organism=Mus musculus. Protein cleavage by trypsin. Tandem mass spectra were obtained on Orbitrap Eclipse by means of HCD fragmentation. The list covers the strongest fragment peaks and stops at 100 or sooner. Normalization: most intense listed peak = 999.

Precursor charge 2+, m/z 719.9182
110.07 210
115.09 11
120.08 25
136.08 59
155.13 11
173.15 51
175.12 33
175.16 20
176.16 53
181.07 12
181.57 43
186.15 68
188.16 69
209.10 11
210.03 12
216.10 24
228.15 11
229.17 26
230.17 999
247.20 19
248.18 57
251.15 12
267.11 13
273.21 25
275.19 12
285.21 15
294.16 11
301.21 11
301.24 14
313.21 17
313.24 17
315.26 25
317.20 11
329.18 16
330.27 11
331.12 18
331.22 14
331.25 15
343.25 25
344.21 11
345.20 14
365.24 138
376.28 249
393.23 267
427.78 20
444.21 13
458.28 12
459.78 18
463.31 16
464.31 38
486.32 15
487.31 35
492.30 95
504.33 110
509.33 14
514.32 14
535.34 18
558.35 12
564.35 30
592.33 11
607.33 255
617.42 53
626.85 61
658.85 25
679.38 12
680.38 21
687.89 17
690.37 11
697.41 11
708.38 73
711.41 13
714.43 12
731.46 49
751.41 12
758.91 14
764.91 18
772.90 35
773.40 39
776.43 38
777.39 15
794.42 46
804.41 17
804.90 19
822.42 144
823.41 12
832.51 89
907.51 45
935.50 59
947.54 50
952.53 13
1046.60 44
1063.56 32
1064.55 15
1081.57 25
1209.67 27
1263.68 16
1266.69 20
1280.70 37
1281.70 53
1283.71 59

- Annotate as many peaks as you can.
  imm. Y (136.08); whole tag (230.17); int. TNL (329.18); int. DTN (331.12); a1 (365.24); y1 (376.28); b1 (393.23); int. DTNL (444.21); a2 (464.31); y2-H2O (486.32); y2-NH3 (487.31); b2 (492.30); y2 (504.33); b3 (607.33); y3 (617.42); a4 (680.38); b4-H2O (690.37); b4 (708.38); precursor-NH3++ (711.41); y4-NH3 (714.43); y4 (731.46); a5 (794.42); b5-H2O (804.41); b5 (822.42); y5 (832.51); a6 (907.51); b6 (935.50); y6 (947.54); y7 (1046.60); b7 (1063.56)

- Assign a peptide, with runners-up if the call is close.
  (tmt)-YVDTNLQK(tmt) (very strong)

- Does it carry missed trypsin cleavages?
  Zero.

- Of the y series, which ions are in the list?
  y1, y2, y3, y4, y5, y6 and y7.